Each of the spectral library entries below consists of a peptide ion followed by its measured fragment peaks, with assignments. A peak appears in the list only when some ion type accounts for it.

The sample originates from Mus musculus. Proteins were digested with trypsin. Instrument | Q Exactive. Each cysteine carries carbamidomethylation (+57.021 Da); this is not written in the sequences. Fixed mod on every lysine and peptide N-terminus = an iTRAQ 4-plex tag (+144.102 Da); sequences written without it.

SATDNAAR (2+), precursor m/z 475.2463
112.087	8	immonium R-NH3
145.108	23	whole tag
157.108	8	y1-H2O
158.092	23	y1-NH3
175.119	100	y1
186.087	4	internal NA
204.146	12	a1
229.130	12	y2-NH3
232.140	24	b1
246.156	7	y2
275.183	5	a2
300.166	4	y3-NH3
301.114	4	internal DNA
303.178	7	b2
317.192	5	y3
331.125	4	internal TDN
386.214	6	b3-H2O
402.161	6	internal ATDN
404.227	8	b3
414.209	11	y4-NH3
431.236	76	y4
466.239	4	precursor-H2O(2+)
501.242	4	b4-H2O
519.253	29	b4
546.262	10	y5
633.296	37	b5
647.310	17	y6
676.337	4	a6
704.332	18	b6
718.348	37	y7
775.369	5	b7
Confidence in the match: 99%

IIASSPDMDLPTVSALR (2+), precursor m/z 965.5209
145.108	73	whole tag
175.119	36	y1
181.097	7	internal PT-H2O
183.149	8	internal LP-CO
185.092	7	internal SP
199.107	7	internal PT
211.144	7	internal LP
213.087	9	internal PD
230.198	22	a1
258.193	67	b1
271.176	7	y2-NH3
343.283	6	a2
371.277	33	b2
442.314	40	b3
446.271	7	y4
459.154	20	internal PDMD
511.337	19	b4-H2O
529.349	9	b4
598.366	7	b5-H2O
743.442	30	y7
856.525	100	y8
1102.593	33	y10
1217.614	7	y11
1314.672	31	y12
1401.701	10	y13
1488.739	14	y14
1559.775	13	y15
Confidence in the match: 99%

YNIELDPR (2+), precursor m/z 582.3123
112.087	1	immonium R-NH3
136.076	2	immonium Y
145.108	8	whole tag
157.108	1	y1-H2O
158.092	3	y1-NH3
175.119	28	y1
254.161	3	y2-H2O
255.145	7	y2-NH3
272.171	100	y2
280.178	2	a1
308.172	6	b1
394.220	1	a2
422.215	16	b2
482.275	2	y4-H2O
507.305	7	a3
535.300	9	b3
636.348	2	a4
664.343	12	b4
777.426	3	b5
856.451	1	y7
892.454	8	b6
Confidence in the match: 99%

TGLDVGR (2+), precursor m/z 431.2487
112.087	5	immonium R-NH3
145.108	30	whole tag
158.092	22	y1-NH3
175.119	49	y1
201.123	3	internal LD-CO
215.114	18	y2-NH3
218.162	18	a1
229.118	3	internal LD
232.140	10	y2
246.157	10	b1
286.139	10	internal GLD
303.179	4	b2
314.182	9	y3-NH3
331.209	100	y3
388.268	36	a3
416.262	12	b3
429.209	5	y4-NH3
446.236	7	y4
531.290	49	b4
559.320	3	y5
616.341	31	y6
630.358	4	b5
Confidence in the match: 99%

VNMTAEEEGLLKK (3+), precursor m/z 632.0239
102.055	28	immonium E
145.109	83	whole tag
173.092	16	internal TA
201.087	13	internal AE
216.183	27	a1
218.096	20	internal NM-CO
241.082	14	internal EE-H2O
244.178	33	b1
246.091	28	internal NM
259.092	14	internal EE
291.215	81	y1
329.128	17	internal NMT-H2O
338.752	29	y3(2+)
347.138	11	internal NMT
358.221	56	b2
395.294	17	y4(2+)
423.805	70	y5(2+)
461.267	32	a3
479.321	18	y6-H2O(2+)
488.326	30	y6(2+)
489.262	43	b3
543.842	13	y7-H2O(2+)
552.848	32	y7(2+)
556.395	12	internal GLLK
563.413	100	y2
572.299	44	b4-H2O
590.310	38	b4
608.363	12	y8-H2O(2+)
617.368	21	y8(2+)
626.025	11	precursor-H2O(3+)
643.336	21	b5-H2O
652.888	34	y9(2+)
661.347	36	b5
676.497	75	y3
703.410	36	y10(2+)
768.932	20	y11(2+)
789.582	18	y4
790.390	49	b6
825.954	24	y12(2+)
846.603	78	y5
919.432	25	b7
957.635	16	y6-H2O
975.645	40	y6
1086.677	13	y7-H2O
1104.687	30	y7
1105.496	16	b9
1233.731	26	y8
1304.767	25	y9
1405.815	15	y10
Confidence in the match: 99%

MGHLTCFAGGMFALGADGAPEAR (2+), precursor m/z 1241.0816
110.071	14	immonium H
112.087	4	immonium R-NH3
120.081	4	immonium F
145.108	7	whole tag
158.093	7	y1-NH3
175.119	41	y1
195.088	19	internal GH
226.118	9	internal GAP
227.102	11	internal PE
229.129	10	y2-NH3
246.156	45	y2
251.150	6	internal HL
276.151	9	b1
298.139	16	internal APE
308.105	8	internal CF
333.171	9	b2
442.236	74	a3
455.224	24	y4-NH3
470.230	81	b3
472.252	13	y4
555.319	15	a4
583.315	26	b4
600.310	100	y6
666.353	19	b5-H2O
843.397	10	y9
844.391	14	b6
991.454	6	b7
Confidence in the match: 99%